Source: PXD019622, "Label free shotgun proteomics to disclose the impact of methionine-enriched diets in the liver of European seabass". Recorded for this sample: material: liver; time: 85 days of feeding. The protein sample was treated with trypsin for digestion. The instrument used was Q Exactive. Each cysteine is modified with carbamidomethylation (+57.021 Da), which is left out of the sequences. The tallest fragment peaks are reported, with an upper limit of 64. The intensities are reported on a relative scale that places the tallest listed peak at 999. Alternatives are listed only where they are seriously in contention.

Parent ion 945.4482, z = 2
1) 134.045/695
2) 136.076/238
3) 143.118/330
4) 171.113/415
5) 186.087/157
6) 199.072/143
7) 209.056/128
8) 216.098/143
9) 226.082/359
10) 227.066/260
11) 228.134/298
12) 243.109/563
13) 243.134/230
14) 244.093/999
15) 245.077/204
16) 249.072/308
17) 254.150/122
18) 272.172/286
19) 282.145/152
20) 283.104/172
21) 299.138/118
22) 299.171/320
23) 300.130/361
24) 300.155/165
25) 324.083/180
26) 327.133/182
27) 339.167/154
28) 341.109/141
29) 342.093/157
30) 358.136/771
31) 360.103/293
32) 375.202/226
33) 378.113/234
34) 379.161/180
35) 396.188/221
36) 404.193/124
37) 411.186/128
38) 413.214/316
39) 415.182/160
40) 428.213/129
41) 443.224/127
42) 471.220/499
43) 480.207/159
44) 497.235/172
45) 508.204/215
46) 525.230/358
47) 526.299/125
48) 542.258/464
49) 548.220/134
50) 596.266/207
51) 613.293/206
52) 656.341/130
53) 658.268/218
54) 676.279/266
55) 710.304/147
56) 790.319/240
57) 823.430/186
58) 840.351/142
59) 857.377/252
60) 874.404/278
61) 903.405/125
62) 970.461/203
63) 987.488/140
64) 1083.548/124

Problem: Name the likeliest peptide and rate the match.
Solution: NENLAANFLLNQGLEDD
Reliability: 99%

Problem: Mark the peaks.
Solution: 134.045 (y1), 143.118 (internal GL-CO), 171.113 (internal GL), 186.087 (internal AN), 216.098 (a2), 226.082 (b2-H2O), 227.066 (b2-NH3), 228.134 (internal NL), 243.109 (internal NQ), 243.134 (internal LE), 244.093 (b2), 245.077 (internal ED), 249.072 (y2), 282.145 (internal GLE-H2O), 299.171 (internal NLA), 300.130 (internal NQG), 300.155 (internal GLE), 341.109 (b3-NH3), 358.136 (b3), 360.103 (y3-H2O), 375.202 (internal NFL), 378.113 (y3), 404.193 (internal AANF), 413.214 (internal LNQG), 415.182 (internal GLED), 428.213 (internal ENLA), 443.224 (a4), 471.220 (b4), 525.230 (b5-NH3), 542.258 (b5), 548.220 (y5), 596.266 (b6-NH3), 613.293 (b6), 658.268 (y6-H2O), 676.279 (y6), 710.304 (b7-NH3), 790.319 (y7), 857.377 (b8-NH3), 874.404 (b8), 903.405 (y8), 970.461 (b9-NH3), 987.488 (b9), 1083.548 (b10-NH3)

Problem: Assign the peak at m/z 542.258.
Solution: It is b5 at m/z 542.258: the first 5 residues (NENLA), charge 1+.